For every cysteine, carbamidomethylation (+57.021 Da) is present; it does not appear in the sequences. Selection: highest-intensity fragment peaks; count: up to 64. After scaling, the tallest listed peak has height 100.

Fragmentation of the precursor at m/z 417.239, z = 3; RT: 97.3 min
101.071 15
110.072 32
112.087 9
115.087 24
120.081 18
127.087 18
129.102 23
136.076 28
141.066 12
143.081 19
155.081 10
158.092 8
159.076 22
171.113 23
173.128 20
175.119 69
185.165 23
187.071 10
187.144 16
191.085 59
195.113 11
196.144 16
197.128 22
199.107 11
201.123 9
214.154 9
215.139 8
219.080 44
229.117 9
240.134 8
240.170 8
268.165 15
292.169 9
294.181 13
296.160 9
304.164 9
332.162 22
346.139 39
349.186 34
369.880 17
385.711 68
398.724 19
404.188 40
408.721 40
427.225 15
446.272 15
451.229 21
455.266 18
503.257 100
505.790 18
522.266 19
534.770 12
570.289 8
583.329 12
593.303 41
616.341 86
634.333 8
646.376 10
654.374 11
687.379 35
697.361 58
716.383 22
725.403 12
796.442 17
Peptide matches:
1) AAPTLAAAHAISR (very strong)
Share of listed intensity explained: 21%
Bonds covered: 9 of 12
Peak labels: 110.07 [imm. H], 112.09 [imm. R-NH3], 115.09 [a2], 143.08 [b2], 158.09 [y1-NH3], 175.12 [y1], 240.13 [b3], 292.17 [y5++], 369.88 [y11+++], 398.72 [y8++], 446.27 [y4], 455.27 [y9++], 505.79 [y10++], 583.33 [y5], 654.37 [y6], 725.40 [y7], 796.44 [y8]

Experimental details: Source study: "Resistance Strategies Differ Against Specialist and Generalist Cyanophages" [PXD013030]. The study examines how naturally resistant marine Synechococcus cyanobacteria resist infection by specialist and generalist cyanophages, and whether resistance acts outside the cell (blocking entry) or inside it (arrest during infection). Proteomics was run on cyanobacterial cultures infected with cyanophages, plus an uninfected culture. Recorded for this sample: organism: Synechococcus; treatment: cyanophage infection. The protease here was trypsin. Acquisition details: instrument Q Exactive, fragmentation HCD.